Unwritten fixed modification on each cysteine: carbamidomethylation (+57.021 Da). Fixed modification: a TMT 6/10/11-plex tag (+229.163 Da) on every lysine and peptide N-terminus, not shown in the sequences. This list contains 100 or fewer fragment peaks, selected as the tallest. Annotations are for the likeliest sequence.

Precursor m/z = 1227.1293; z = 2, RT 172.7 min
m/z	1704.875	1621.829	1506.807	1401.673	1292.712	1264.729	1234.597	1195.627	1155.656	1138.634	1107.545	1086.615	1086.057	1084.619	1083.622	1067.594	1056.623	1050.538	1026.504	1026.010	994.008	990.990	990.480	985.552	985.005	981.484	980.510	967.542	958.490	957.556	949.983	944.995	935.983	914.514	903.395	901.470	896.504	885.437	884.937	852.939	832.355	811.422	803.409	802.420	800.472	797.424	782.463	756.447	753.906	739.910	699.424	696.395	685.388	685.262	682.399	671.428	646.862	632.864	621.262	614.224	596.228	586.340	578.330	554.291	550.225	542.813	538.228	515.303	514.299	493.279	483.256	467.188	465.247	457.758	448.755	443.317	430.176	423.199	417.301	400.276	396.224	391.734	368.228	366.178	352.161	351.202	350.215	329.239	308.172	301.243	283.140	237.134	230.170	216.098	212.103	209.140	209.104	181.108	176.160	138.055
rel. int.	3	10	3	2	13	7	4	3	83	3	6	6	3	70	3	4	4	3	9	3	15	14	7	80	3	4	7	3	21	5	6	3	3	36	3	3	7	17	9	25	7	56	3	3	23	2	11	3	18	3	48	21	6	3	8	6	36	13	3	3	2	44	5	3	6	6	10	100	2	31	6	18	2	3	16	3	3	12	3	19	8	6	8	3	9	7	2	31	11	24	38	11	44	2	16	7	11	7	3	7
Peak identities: y7 at 685.388 | b1 +V at 329.239 | b2 +A at 400.276 | b3 +D at 515.303 | b4 +A at 586.340 | b5 +L at 699.424 | b6 +T at 800.472 | b7 +N at 914.514 | b8 +A at 985.552 | b9 +V at 1084.619 | b10 +A at 1155.656 | b11 +H at 1292.712 | b11^2 at 646.862 | b12^2 +V at 696.395 | b13 +D at 1506.807 | b13^2 at 753.906 | b14 +D at 1621.829 | b14^2 at 811.422 | b15^2 +M[Oxidation] at 884.937 | b17^2 +PN at 990.480 | b18^2 +A at 1026.010 | b6-H2O at 782.463 | b7-H2O at 896.504 | b8-H2O at 967.542 | b9-NH3 at 1067.594 | b10-NH3 at 1138.634 | b14-H2O^2 at 802.420 | b15-CH4SO at 1704.875 | b17-H2O^2 at 981.484 | a1 at 301.243 | a5 at 671.428 | a8 at 957.556 | a9 at 1056.623 | int AH-CO at 181.108 | int AH at 209.104 | int HV-CO at 209.140 | int PN at 212.103 | int TN at 216.098 | int HV at 237.134 | int PNA at 283.140 | int VAH at 308.172 | int HVD at 352.161 | int PNAL at 396.224 | int AHVD at 423.199 | int M[Oxidation]PNA at 430.176 | int HVDD at 467.188 | int PNALS at 483.256 | int PNALSA at 554.291 | intact tag at 230.170 | b15^2 iso1 at 885.437 | b17^2 iso1 at 990.990
Likeliest peptide: VADALTNAVAHVDDM[Oxidation]PNALSAL, probability 0.99
Mass error: -1.2 ppm
Matched intensity: 77%
Cleavages seen: 17 of 21
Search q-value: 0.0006
Order taken from the database: P16-N17, L19-L22

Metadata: organism=Homo sapiens. Sample conditions: material: lung tissue; clinical group: never-smoker lung adenocarcinoma without EGFR or ALK alteration; extract: tryptic peptides, high-pH reversed-phase fraction, global proteome; fraction: 16. Enzymatic digestion was performed using trypsin. Measured on Q Exactive (HCD).